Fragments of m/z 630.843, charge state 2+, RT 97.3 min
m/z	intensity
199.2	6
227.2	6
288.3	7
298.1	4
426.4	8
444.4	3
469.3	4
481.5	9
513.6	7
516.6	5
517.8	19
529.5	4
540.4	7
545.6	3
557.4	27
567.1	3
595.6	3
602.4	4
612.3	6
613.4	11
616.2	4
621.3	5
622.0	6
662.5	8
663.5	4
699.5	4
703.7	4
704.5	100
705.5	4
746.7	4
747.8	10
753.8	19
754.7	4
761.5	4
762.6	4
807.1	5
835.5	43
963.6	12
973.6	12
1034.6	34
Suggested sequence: LIAQMPFGDIR (secure, 99%)
Formula: C57H93N15O15S; Monoisotopic mass: 1259.6696 Da; Matched intensity: 67%; Bonds covered: 5 of 10; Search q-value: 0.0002; Protein's organism: Staphylococcus aureus; Precursor neutral mass: 1259.671 Da; Stretches of unproven order: P6-D9, I10-R11
Peaks accounted for: 288.3 -> y2, 704.5 -> y6, 835.5 -> y7, 963.6 -> y8, 1034.6 -> y9, 517.8 -> y9^2, 227.2 -> b2, 426.4 -> b4, 557.4 -> b5, 973.6 -> b9, 540.4 -> b5-NH3, 199.2 -> a2, 529.5 -> a5, 622.0 -> precursor-H2O^2, 705.5 -> y6 13C

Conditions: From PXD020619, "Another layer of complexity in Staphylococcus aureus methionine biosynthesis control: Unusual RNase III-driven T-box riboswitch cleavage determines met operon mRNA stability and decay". Species: Staphylococcus aureus subsp. aureus str. Newman. The proteins were cleaved with trypsin. Fragmentation was done with CID. Expect fragment mass errors of up to 0.5 m/z.